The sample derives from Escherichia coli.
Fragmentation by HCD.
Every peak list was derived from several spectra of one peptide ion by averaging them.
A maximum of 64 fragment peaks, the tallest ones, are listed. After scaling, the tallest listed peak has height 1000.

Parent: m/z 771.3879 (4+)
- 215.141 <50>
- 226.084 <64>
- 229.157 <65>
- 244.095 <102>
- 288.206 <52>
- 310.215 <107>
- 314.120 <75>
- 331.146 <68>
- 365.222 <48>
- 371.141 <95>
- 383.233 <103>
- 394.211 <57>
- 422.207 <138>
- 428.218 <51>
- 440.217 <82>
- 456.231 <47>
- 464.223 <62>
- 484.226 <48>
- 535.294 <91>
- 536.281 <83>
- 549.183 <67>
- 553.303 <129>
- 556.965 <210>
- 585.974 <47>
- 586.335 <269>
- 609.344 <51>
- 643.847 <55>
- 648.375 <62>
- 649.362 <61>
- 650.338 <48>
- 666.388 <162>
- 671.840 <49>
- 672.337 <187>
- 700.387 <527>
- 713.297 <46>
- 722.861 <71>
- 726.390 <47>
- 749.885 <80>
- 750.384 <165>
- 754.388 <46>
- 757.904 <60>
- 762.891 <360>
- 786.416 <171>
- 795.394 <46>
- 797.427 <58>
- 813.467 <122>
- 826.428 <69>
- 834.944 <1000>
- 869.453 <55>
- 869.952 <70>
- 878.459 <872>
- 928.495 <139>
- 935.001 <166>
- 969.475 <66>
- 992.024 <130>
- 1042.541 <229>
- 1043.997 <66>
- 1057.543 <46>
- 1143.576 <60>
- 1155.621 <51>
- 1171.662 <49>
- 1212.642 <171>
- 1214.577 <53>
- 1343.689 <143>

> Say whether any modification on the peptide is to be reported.
None to report.

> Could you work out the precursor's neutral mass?
3081.522 Da, i.e. (m/z − 1.00728) × 4.

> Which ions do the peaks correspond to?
[(834.944, "y15^2"), (878.459, "y16^2"), (700.387, "y12^2"), (586.335, "y10^2"), (556.965, "y15^3"), (786.416, "y14^2"), (935.001, "y17^2"), (666.388, "b6"), (422.207, "b4-H2O"), (992.024, "y18^2"), (553.303, "b5"), (310.215, "int(PVL)"), (244.095, "b2"), (535.294, "b5-H2O"), (536.281, "b5-NH3"), (440.217, "b4"), (869.952, "y16-NH3^2"), (826.428, "y15-NH3^2"), (969.475, "b9"), (226.084, "b2-H2O"), (648.375, "b6-H2O"), (649.362, "b6-NH3"), (757.904, "y13^2"), (1143.576, "y21^2"), (797.427, "b7"), (869.453, "y16-H2O^2"), (643.847, "y11^2"), (1171.662, "y10"), (585.974, "y16^3"), (1057.543, "y19^2")]

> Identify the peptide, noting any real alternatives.
ENPVLIMGDMNISPGDLDIGIGEENRKR
Estimated probability: 99%
Also possible: none in contention

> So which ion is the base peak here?
Ion y15^2 is the peak at m/z 834.944: the last 15 residues (PGDLDIGIGEENRKR), charge 2+.

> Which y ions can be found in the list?
y10, y11, y12, y13, y14, y15, y16, y17, y18, y19 and y21.

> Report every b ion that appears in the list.
b2, b4, b5, b6, b7 and b9.

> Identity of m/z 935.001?
The ion y17^2 accounts for m/z 935.001: the last 17 residues (ISPGDLDIGIGEENRKR), charge 2+.